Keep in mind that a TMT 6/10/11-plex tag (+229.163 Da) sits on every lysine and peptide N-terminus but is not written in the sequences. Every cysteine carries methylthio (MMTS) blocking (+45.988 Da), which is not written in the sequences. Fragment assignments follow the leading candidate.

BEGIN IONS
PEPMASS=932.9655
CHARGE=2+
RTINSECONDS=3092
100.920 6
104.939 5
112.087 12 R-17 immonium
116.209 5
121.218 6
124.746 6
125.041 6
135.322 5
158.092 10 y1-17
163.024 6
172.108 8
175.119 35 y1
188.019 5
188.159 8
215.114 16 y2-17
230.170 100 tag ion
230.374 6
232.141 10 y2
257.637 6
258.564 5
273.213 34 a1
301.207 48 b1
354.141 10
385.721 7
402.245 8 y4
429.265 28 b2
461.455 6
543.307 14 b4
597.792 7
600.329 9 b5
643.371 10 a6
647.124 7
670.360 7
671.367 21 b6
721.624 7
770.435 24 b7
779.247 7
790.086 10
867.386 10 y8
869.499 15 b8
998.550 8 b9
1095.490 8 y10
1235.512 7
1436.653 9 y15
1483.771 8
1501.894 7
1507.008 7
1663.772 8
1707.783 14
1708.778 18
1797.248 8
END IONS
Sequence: AQGGGAVVENTTCGIGR
Assignment confidence: 0.99
Calculated monoisotopic mass: 1863.9134 Da; Mass error: +1.6 ppm; Matched intensity: 65%; Bond coverage: 11 of 16; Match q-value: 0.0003; Protein's organism: Oryctolagus cuniculus; Measured neutral mass: 1863.916 Da; Residues whose order the peaks leave open: N10-C13, G14-I15

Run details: Sample source (organism): Oryctolagus cuniculus. The proteins underwent trypsin digestion. Acquisition: HCD on Q Exactive.